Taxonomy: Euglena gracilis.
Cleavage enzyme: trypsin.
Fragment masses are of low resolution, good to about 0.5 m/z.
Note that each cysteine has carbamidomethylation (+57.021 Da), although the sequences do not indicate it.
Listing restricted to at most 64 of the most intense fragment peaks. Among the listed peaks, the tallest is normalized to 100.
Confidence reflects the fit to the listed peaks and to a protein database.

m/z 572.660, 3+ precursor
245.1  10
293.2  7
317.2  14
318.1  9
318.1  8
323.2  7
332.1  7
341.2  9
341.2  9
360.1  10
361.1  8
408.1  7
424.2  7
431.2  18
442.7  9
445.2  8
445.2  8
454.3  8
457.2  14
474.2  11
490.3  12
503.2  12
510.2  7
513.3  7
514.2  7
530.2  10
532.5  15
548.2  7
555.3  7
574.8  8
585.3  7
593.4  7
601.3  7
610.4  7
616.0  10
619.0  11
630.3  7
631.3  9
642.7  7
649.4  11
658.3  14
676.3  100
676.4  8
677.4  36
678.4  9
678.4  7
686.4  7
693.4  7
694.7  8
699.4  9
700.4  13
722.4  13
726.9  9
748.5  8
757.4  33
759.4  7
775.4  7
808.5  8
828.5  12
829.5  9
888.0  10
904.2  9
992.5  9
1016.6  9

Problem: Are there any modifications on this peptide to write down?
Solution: Yes, namely oxidation on M3.

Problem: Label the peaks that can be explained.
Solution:
y3	317.2
y6	676.3
y7	775.4
y8++	445.2
y10	1016.6
b3	318.1
b4	431.2
b6	601.3
b9	828.5
y6-H2O	658.3
a5	474.2
b7 or b14++	700.4
b8 or b15++	757.4

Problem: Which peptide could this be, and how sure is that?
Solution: VAM(ox)LAVVGALVPDFLGK (confidence 0.98)

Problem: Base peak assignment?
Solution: The peak at m/z 676.3 comes from y6, that is, the last 6 residues (PDFLGK), charge 1+.

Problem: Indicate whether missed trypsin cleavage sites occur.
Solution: None were missed.

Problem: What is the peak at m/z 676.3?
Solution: At m/z 676.3: y6, corresponding to the last 6 residues (PDFLGK), charge 1+.

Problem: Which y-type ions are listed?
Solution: y3, y6, y7, y8 and y10.